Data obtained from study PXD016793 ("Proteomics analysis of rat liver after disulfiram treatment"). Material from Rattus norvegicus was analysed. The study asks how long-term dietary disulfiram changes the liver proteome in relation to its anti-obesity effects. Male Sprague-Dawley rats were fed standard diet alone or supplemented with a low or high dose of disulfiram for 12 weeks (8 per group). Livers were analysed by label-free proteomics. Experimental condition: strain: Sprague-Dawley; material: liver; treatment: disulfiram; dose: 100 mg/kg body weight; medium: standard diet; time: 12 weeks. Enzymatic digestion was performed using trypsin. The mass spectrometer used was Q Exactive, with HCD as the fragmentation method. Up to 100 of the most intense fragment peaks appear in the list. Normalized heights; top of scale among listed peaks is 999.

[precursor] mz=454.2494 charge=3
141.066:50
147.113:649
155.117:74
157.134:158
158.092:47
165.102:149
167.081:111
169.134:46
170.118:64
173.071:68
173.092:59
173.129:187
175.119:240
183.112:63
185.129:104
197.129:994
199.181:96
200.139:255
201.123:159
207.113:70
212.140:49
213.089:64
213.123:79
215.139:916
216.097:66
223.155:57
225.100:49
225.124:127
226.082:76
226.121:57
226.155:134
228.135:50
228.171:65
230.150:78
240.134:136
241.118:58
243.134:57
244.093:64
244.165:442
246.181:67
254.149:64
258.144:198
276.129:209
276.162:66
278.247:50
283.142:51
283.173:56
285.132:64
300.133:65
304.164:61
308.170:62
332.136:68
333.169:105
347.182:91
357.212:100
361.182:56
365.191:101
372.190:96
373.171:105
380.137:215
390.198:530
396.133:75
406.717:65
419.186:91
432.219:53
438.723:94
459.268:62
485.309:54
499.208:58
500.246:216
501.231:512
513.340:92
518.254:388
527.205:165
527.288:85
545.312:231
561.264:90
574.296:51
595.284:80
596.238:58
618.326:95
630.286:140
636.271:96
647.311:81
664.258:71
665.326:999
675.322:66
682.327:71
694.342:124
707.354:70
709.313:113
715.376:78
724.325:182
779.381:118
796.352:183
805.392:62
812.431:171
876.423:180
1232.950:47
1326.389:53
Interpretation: KEVKPPGM(+15.99)TVMK
P(correct): 50%
Other contenders: KEVKPPGMTVM(+15.99)K 45%
Positional isomers that this scan does not fully resolve.
From protein: Phytanoyl-CoA dioxygenase, peroxisomal (Phyh, P57093) | Protein positions: 91-102
Fragment annotation under the best match: {"147.113": "y1", "390.198": "y7²⁺", "258.144": "b2", "876.423": "y8", "812.431": "y8-CH4SO", "240.134": "b2-H2O", "779.381": "y7", "357.212": "b3", "618.326": "y6-CH4SO", "438.723": "y8²⁺", "230.150": "a2", "682.327": "y6", "241.118": "b2-NH3", "283.173": "b5-NH3²⁺", "485.309": "b4"}